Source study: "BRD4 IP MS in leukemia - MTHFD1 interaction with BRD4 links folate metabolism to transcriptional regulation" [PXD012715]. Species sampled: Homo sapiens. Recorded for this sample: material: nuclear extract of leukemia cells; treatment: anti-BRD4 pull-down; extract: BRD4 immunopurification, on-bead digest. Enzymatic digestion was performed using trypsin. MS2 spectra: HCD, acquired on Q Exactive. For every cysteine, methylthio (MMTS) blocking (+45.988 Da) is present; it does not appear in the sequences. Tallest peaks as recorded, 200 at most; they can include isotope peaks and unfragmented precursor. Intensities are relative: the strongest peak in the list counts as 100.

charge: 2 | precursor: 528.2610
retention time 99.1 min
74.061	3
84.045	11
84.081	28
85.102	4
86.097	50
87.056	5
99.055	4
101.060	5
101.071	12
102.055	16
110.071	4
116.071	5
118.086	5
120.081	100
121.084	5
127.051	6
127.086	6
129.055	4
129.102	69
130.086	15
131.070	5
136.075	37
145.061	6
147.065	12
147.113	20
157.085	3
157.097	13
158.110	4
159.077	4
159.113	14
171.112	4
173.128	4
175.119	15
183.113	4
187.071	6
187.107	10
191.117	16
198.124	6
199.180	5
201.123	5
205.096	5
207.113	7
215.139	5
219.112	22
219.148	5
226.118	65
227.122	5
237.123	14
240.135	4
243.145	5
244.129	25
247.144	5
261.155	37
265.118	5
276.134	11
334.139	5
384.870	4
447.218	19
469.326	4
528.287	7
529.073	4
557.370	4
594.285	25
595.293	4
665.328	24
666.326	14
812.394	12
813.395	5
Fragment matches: 84.045 -> imm E-H2O; 84.081 -> imm K-NH3; 87.056 -> imm N; 102.055 -> imm E; 120.081 -> imm F; 121.084 -> imm F 13C; 127.051 -> b2-H2O+; 129.102 -> y1-H2O+; 130.086 -> y1-NH3+; 145.061 -> b2+; 147.113 -> y1+; 159.077 -> int(GE-CO); 159.113 -> int(SV-CO); 187.071 -> int(GE); 187.107 -> int(SV); 191.117 -> int(FA-CO); 205.096 -> int(FG); 219.112 -> int(FA); 219.148 -> int(VF-CO); 226.118 -> b3-H2O+; 227.122 -> b3-H2O+ 13C; 243.145 -> y2-H2O+; 244.129 -> b3+; 247.144 -> int(VF); 261.155 -> y2+; 276.134 -> int(AFG); 334.139 -> int(FGE); 447.218 -> y4+; 594.285 -> y5+; 595.293 -> y5+ 13C; 665.328 -> y6+; 666.326 -> y6+ 13C; 812.394 -> y7+; 813.395 -> y7+ 13C
ID: GSVFAFGENK
Reliability: near certain
Elemental formula: C48H70N12O15; Monoisotopic mass: 1054.5084 Da; Intensity explained: 69%; Cleavages seen: 7 of 9; Source protein: Protein RCC2 (RCC2, Q9P258); Position in protein: 221-230